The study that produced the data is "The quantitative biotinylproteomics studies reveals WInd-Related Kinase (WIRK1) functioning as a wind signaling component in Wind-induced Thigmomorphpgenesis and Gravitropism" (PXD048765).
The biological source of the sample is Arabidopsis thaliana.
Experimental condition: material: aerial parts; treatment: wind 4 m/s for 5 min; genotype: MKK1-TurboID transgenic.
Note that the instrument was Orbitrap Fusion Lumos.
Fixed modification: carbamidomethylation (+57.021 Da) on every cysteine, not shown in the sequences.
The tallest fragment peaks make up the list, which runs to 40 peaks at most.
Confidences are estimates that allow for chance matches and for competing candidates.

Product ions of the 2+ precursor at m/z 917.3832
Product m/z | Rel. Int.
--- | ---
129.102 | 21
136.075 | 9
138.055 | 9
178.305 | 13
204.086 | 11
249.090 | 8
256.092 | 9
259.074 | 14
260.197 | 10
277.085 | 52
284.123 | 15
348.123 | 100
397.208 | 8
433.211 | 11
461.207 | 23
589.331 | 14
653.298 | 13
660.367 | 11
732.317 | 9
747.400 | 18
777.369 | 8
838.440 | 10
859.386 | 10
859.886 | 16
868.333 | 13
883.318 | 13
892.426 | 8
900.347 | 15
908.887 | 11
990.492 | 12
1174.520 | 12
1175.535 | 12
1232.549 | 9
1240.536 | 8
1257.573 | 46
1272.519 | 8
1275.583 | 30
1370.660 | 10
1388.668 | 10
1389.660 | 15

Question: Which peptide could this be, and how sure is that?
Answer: M(+15.99)EALTS(+79.97)DNESASNQIK, probability 95%

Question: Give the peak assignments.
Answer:
b3: 348.123
b2: 277.085
y12-H3PO4: 1275.583
b4: 461.207
y1-H2O: 129.102
y7: 747.400
y13-H3PO4+i: 1389.660
b3-CH4SO: 284.123
y5: 589.331
b2-H2O: 259.074
y9: 990.492
a4: 433.211
y6: 660.367
y13-H3PO4: 1388.668
y2: 260.197
a2: 249.090
y11: 1272.519
b4-CH4SO: 397.208

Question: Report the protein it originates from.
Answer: G-type lectin S-receptor-like serine/threonine-protein kinase At1g11330 (At1g11330, Q9SXB8), residues 490 to 505.

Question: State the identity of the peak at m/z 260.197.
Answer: Assignment for m/z 260.197: y2, i.e. the last 2 residues (IK), charge 1+.

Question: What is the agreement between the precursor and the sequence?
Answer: The mass error is +1.0 ppm, as the calculated m/z is 917.3822.